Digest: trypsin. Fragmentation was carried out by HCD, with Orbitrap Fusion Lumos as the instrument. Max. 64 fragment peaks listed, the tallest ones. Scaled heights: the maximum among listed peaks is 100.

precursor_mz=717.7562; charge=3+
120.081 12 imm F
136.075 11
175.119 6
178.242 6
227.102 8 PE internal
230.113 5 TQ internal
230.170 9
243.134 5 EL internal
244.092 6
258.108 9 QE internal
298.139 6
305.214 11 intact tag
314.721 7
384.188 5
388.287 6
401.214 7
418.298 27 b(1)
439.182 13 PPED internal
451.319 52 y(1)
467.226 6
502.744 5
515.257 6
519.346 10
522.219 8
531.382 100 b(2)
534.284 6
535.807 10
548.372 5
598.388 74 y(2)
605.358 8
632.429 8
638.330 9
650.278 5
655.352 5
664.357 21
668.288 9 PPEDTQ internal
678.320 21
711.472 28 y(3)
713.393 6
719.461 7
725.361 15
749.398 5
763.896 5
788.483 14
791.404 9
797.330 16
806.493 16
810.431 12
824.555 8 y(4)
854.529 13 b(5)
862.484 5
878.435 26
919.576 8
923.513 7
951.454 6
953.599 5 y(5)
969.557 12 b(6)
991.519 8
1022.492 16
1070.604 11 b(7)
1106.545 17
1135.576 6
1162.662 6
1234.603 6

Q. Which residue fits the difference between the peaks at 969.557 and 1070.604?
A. Gap 101.047: threonine (T), residue mass 101.048.

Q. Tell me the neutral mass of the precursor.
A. M = (m/z − 1.00728) × 3 = 2150.247 Da.

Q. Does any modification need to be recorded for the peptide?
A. Yes. Present: a TMTpro tag on the N-terminus and a TMTpro tag on K13.

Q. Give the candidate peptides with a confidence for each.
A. [TMTpro]-LLPPEDTQELIFK[TMTpro]
Chance of being right: 0.99

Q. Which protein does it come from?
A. Nucleolar pre-ribosomal-associated protein 1 (URB1, O60287), residues 1615 to 1627.

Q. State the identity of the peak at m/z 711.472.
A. Ion y(3) is the peak at m/z 711.472: the last 3 residues (IFK), charge 1+.

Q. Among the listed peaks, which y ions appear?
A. y1, y2, y3, y4 and y5.

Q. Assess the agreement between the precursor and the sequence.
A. Computed m/z 717.7567, giving -0.8 ppm error.